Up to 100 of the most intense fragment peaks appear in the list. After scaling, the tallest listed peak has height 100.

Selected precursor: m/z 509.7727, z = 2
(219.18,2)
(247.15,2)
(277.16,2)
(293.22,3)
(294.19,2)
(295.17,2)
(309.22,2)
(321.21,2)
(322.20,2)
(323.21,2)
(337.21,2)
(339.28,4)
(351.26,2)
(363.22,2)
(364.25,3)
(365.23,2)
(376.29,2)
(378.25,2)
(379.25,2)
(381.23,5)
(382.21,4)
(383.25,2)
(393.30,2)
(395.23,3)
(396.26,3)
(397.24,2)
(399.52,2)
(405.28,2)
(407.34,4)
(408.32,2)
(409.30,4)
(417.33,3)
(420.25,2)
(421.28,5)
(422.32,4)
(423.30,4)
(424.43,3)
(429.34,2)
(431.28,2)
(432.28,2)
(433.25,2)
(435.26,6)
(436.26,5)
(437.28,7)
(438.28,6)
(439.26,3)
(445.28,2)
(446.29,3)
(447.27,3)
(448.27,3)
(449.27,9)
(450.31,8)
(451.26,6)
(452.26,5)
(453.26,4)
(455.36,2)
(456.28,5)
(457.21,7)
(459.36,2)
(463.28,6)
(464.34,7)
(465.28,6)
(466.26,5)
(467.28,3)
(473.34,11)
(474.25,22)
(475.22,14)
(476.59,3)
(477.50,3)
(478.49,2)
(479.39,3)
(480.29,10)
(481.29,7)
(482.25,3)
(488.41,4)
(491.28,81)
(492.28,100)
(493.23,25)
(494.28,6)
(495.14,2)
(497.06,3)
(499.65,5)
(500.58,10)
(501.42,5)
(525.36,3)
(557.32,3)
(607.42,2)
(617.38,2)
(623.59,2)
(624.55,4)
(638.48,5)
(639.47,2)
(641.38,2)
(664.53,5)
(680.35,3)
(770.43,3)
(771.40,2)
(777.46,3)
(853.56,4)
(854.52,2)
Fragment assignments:
500.58	p-H2O++
638.48	b5+
381.23	y3+
853.56	b7+
339.28	b3+
525.36	b4+
680.35	y5+
854.52	b7+ 13C
639.47	b5+ 13C
Assignment: KPIWLSQM(ox) (0.55)
Precursor neutral mass: 1017.531 Da

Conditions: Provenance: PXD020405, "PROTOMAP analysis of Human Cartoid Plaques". Sample origin: Homo sapiens. Experimental condition: material: carotid atherosclerotic plaque tissue; clinical group: carotid atherosclerosis; method: SDS-PAGE in-gel tryptic digest, label-free LC-MS/MS; fraction: gel band 13. Peptides were produced with trypsin as the protease. The peptide ions were fragmented by CID. Expect fragment mass errors of up to 0.5 m/z.